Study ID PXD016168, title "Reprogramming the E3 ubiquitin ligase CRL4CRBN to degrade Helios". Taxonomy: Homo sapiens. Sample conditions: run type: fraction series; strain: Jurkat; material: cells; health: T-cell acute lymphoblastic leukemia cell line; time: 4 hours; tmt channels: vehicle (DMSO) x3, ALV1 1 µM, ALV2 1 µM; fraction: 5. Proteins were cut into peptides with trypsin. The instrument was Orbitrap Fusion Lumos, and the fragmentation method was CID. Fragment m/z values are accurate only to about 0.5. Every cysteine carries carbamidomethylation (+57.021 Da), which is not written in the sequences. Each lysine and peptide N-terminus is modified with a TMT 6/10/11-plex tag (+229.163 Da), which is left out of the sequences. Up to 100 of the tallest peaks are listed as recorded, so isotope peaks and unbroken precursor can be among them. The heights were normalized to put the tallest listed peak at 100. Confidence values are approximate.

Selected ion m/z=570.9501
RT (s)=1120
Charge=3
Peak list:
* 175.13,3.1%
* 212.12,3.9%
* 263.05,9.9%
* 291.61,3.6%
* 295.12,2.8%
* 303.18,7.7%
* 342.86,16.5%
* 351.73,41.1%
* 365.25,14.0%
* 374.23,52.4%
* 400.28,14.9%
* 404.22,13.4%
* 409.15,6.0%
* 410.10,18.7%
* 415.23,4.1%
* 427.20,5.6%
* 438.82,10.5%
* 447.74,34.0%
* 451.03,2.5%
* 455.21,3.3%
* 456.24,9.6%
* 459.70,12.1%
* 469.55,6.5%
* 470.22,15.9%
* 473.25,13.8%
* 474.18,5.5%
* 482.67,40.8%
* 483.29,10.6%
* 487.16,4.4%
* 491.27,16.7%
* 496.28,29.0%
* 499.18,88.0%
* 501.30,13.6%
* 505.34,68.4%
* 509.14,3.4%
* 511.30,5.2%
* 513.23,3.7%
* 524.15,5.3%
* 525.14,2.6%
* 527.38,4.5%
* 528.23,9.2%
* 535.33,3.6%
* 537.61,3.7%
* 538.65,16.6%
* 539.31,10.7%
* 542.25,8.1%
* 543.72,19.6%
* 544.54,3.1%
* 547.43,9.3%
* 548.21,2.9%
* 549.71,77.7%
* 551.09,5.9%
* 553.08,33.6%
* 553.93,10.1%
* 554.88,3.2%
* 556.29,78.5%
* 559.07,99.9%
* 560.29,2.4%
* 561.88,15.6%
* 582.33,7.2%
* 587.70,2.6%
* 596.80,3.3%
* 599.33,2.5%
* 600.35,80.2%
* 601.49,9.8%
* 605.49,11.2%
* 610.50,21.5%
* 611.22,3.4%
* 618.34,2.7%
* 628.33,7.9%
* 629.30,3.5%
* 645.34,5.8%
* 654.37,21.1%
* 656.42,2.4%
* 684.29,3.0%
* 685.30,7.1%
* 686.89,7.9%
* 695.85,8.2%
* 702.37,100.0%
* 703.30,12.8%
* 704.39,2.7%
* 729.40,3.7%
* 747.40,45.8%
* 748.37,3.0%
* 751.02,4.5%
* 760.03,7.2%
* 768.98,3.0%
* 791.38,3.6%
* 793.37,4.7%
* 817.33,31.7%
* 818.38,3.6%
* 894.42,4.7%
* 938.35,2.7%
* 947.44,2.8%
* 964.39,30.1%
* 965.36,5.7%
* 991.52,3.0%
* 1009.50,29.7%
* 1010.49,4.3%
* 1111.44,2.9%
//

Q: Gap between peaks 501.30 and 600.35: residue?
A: Gap: 99.05 | Match: valine (V) | Residue mass: 99.07

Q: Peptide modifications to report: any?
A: Yes: oxidation on M5 and oxidation on M6.

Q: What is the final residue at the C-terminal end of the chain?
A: Arginine (R).

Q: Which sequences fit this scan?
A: AVTVM(+15.99)M(+15.99)DPNSTQR
Conf.: 99%

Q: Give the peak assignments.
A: 175.13 -> y_1, 303.18 -> y_2, 404.22 -> y_3, 491.27 -> y_4, 702.37 -> y_6, 351.73 -> y_6^2, 817.33 -> y_7, 409.15 -> y_7^2, 964.39 -> y_8, 482.67 -> y_8^2, 1111.44 -> y_9, 556.29 -> y_9^2, 656.42 -> y_11^2, 400.28 -> b_2, 501.30 -> b_3, 600.35 -> b_4, 747.40 -> b_5, 374.23 -> b_5^2, 894.42 -> b_6, 447.74 -> b_6^2, 1009.50 -> b_7, 505.34 -> b_7^2, 654.37 -> b_10^2, 342.86 -> y_6-H2O^2, 547.43 -> y_9-H2O^2, 582.33 -> b_4-H2O, 729.40 -> b_5-H2O, 438.82 -> b_6-H2O^2, 496.28 -> b_7-H2O^2, 695.85 -> b_11-H2O^2, 473.25 -> y_4-H2O or a_3, 601.49 -> b_4 M+1, 703.30 -> y_6 M+1, 748.37 -> b_5 M+1, 818.38 -> y_7 M+1, 965.36 -> y_8 M+1, 1010.49 -> b_7 M+1